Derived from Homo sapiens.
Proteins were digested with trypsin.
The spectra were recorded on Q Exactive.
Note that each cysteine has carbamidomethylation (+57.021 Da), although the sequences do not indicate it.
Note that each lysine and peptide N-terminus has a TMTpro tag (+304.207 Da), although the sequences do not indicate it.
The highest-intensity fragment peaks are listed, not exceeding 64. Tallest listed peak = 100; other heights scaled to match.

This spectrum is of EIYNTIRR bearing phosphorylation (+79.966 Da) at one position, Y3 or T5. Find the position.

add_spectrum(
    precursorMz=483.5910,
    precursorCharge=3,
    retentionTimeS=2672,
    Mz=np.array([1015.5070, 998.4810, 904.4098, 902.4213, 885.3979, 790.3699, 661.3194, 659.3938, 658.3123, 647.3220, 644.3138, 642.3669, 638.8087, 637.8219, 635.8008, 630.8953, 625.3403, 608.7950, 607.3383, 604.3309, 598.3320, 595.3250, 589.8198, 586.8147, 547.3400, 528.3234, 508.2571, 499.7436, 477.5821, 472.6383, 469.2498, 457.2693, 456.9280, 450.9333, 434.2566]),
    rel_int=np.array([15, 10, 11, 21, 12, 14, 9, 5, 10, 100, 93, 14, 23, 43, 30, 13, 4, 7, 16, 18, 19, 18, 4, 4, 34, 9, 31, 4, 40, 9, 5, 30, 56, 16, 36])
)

Checked against y5 at 659.3938, b3 at 790.3699 and b4 at 904.4098: Y3 fits, no fit for T5. Site = Y3; peptide = EIY(ph)NTIRR.

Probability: 99%
Marked peaks:
  434.2566 b1
  450.9333 precursor-H3PO4+++
  477.5821 precursor-H2O+++
  499.7436 y7-NH3++
  508.2571 y7++
  528.3234 y4-NH3
  547.3400 b2
  637.8219 b7++
  642.3669 y5-NH3
  659.3938 y5
  790.3699 b3
  885.3979 y6-NH3
  902.4213 y6
  904.4098 b4
  998.4810 y7-NH3
  1015.5070 y7